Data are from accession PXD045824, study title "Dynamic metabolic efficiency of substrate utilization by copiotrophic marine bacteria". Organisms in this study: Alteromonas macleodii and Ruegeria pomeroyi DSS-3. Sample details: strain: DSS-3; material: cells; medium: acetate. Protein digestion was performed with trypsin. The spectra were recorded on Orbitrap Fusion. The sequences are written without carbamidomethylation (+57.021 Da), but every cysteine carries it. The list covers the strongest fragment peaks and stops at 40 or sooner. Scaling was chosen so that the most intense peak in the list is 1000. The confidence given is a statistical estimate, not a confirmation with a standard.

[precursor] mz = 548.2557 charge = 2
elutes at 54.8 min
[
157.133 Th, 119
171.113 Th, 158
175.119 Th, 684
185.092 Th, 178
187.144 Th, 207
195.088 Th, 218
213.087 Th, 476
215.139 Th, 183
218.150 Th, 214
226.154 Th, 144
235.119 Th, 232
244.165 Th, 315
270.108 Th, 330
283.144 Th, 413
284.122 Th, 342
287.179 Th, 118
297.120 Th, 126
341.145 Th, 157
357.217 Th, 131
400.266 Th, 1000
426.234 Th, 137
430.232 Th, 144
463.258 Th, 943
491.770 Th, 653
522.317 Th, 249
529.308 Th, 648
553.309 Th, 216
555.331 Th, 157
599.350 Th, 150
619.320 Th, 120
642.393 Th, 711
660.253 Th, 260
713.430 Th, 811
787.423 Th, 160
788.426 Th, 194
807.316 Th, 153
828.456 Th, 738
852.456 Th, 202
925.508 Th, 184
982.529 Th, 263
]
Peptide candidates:
- HGGMGGYFAAK | 90%
Modifications: none
Formula: C49H70N14O13S
Error: +0.1 ppm
Matched intensity: 7%
Backbone bonds with an ion: 4 of 10
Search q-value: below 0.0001
Organism: Ruegeria pomeroyi
Marked peaks: b2 195.09, y2 218.15, b7 660.25, b8 807.32
Further peaks fit a co-eluting peptide: LGPDALEPKR [z=2] - b2 171.11, y1 175.12, y3 400.27, y4 529.31, y5 642.39, y6 713.43, y7 828.46, y8 925.51, y9 982.53